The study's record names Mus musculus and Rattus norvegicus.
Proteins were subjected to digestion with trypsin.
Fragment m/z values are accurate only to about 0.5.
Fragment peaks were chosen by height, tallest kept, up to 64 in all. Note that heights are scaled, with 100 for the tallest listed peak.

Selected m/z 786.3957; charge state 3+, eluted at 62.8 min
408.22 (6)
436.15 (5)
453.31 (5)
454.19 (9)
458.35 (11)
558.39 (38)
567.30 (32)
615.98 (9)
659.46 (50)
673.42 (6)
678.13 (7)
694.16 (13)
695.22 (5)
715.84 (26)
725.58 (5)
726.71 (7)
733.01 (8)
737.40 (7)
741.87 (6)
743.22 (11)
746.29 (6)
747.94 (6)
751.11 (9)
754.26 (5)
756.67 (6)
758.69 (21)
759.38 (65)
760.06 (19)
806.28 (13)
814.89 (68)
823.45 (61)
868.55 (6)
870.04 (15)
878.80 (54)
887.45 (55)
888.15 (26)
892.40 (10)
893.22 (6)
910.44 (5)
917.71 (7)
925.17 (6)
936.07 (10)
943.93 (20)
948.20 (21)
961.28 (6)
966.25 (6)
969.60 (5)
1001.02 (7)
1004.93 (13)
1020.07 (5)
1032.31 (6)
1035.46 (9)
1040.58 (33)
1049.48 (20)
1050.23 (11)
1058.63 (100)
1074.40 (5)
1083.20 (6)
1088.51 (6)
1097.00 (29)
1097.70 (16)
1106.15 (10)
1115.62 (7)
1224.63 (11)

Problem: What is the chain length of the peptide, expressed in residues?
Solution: 21 residues in total.

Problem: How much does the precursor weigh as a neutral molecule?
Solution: Mass (neutral) 2356.165 Da, computed as (m/z − 1.00728) × 3.

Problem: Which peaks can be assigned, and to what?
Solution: 458.35 (y8^2), 1115.62 (y10 +AE), 558.39 (y10^2), 615.98 (y11^2 +D), 659.46 (y12^2 +S), 715.84 (y13^2 +I), 759.38 (y14^2 +S), 823.45 (y15^2 +Q), 887.45 (y16^2 +Q), 943.93 (y17^2 +L), 1001.02 (y18^2 +N), 1058.63 (y19^2 +S(fo)), 1040.58 (b9), 892.40 (b16^2), 454.19 (b4-NH3), 567.30 (b5-NH3), 910.44 (b8-NH3), 1224.63 (b11-H2O), 948.20 (b17-H2O^2), 1004.93 (b18-H2O^2), 1097.00 (b20-H2O^2), 1049.48 (b19^2 or y19-H2O^2), 1106.15 (b20^2 or y20-H2O^2)

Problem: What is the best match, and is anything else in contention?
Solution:
1. QIS(fo)NLQQSISDAEQRGENALK | fairly confident
2. (fo)-QISNLQQSISDAEQRGENALK | doubtful
The doubt is over which residue is modified.